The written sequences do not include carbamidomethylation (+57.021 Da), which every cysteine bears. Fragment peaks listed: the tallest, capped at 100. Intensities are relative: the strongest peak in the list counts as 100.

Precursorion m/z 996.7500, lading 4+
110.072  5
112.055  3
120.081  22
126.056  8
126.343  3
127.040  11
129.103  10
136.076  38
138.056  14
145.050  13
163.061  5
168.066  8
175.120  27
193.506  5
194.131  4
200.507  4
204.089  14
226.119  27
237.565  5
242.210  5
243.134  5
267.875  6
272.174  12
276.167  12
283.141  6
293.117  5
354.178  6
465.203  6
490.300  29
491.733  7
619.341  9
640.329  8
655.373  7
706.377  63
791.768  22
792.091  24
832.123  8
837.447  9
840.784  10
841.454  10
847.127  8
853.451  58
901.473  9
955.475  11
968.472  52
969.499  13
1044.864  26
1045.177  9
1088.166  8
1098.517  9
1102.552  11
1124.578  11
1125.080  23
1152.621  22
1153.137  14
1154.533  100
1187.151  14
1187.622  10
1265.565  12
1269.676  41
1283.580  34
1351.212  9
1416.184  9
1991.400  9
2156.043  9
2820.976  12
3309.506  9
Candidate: EVEKAKRALSSQHQARIEIESFYEGEDFSETLTR
Match confidence: highly likely, 90%
PTMs: none | Molecular formula: C172H271N49O60 | Precursor error: +1.2 ppm | Cleavages seen: 11 of 33 | Source protein: Endoplasmic reticulum chaperone BiP (HSPA5, P11021) | Residues: 291-324 | Species: Homo sapiens | Neutral mass: 3982.971 Da | Order not shown by the fragments: E1-E20, S21-F22, G25-E26, T31-L32
Interpreted peaks: 110.072 is imm. H; 120.081 is imm. F; 136.076 is imm. Y; 175.120 is y(1); 243.134 is IE internal; 276.167 is y(2); 465.203 is FSET internal; 490.300 is y(4); 619.341 is y(5); 655.373 is b(12)-H2O++; 706.377 is y(6); 853.451 is y(7); 968.472 is y(8); 1152.621 is b(20)++; 1154.533 is y(10); 1187.151 is b(21)-H2O++; 1187.622 is b(21)-NH3++; 1265.565 is y(11)-H2O; 1269.676 is b(22)++; 1283.580 is y(11); 1351.212 is b(23)++

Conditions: The sample under study is from Homo sapiens. Digested with trypsin. Precursor fragmentation: HCD.